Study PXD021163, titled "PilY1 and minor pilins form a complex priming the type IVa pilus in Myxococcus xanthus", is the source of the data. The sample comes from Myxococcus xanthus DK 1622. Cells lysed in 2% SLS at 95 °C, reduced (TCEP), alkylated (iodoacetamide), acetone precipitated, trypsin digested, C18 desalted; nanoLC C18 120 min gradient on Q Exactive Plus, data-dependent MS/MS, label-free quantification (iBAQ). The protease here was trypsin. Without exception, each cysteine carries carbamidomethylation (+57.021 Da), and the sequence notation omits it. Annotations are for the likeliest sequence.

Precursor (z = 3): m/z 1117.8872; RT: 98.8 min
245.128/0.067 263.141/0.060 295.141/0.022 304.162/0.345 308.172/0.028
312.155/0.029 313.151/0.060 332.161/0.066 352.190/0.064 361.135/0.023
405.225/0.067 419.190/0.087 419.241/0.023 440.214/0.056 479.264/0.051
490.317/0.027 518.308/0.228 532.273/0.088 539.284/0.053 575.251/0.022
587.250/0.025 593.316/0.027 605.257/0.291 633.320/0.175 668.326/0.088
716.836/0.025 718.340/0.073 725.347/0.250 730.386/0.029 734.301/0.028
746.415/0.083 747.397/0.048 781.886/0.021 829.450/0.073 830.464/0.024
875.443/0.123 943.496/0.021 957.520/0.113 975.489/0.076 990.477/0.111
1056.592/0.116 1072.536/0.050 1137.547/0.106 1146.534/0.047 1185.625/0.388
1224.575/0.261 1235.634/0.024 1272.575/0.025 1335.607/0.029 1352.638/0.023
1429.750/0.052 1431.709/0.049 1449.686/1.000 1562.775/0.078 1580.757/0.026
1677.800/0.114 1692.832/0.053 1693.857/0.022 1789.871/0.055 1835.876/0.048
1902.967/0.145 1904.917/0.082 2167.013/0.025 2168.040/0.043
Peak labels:
304.162,y2
419.190,y3
532.273,y4
633.320,y5
746.415,y6
875.443,y7
990.477,y8
1137.547,y9
1224.575,y10
1352.638,y11
1449.686,y12
725.347,y12²⁺
1562.775,y13
781.886,y13²⁺
1677.800,y14
1835.876,y16
2167.013,y19
419.241,b4
518.308,b5
730.386,b7
829.450,b8
957.520,b9
479.264,b9²⁺
1056.592,b10
1185.625,b11
593.316,b11²⁺
1429.750,b13
1789.871,b17
1902.967,b18
1335.607,y11-NH3
716.836,y12-NH3²⁺
1904.917,y17-H2O
1580.757,b29-NH3²⁺
490.317,a5
245.128,int. PF
295.141,int. PQS-H2O
308.172,int. HAV
312.155,int. VPD
313.151,int. PQS
332.161,int. PFS
361.135,int. SSAD
405.225,int. PHAV
440.214,int. PDVQ
539.284,int. PDVQV
575.251,int. PQSFD
605.257,int. PFSSAD
668.326,int. PDVQVE
ID: LPHAVPDVQVEPFSSADLPQSFDELTLDER
Est. probability: 0.99
Alternative assignments: none
PTMs: none; Theoretical neutral mass: 3350.6307 Da; Bonds covered: 22 of 29; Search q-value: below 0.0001; Source protein: ATPase, histidine kinase-, DNA gyrase B-, and HSP90-like domain protein (MXAN_1393, Q1DCH3); Stretches of unproven order: L1-A4, P6-D7, P12-F13, S15-A16, E29-R30